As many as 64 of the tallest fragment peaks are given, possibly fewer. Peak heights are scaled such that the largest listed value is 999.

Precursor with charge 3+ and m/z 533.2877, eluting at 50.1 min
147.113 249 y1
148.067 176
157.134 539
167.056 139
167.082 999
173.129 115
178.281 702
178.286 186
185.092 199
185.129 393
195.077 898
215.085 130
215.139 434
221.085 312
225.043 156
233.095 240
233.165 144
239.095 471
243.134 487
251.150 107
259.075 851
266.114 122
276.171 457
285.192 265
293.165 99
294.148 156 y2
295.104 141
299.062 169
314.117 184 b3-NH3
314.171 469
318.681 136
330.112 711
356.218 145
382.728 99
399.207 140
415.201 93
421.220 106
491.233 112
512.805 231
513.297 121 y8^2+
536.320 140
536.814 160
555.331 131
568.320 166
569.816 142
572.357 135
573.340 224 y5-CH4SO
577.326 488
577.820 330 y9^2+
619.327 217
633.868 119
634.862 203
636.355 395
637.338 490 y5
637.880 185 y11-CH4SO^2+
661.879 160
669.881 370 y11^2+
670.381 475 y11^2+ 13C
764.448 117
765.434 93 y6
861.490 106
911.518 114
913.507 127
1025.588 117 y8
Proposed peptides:
1. QMALELFKPFVM[Oxidation]K, 90%
Chemical formula: C75H120N16O18S2 | Explained intensity: 18% | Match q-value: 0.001 | Order not fixed by the main ion series: Q1-M2, A3-L4, L6-F7, P9-V11

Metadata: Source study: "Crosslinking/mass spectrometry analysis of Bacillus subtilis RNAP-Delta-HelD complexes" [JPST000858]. Recorded for this sample: organism: Bacillus subtilis; material: purified RNA polymerase complex; genotype: RNAP from helD and rpoE (delta) deletion strain; treatment: none (RNAP alone); extract: SEC-enriched crosslinked peptides; fraction: SEC fraction 8. The proteins underwent trypsin digestion. Acquisition instrument: Orbitrap Fusion Lumos.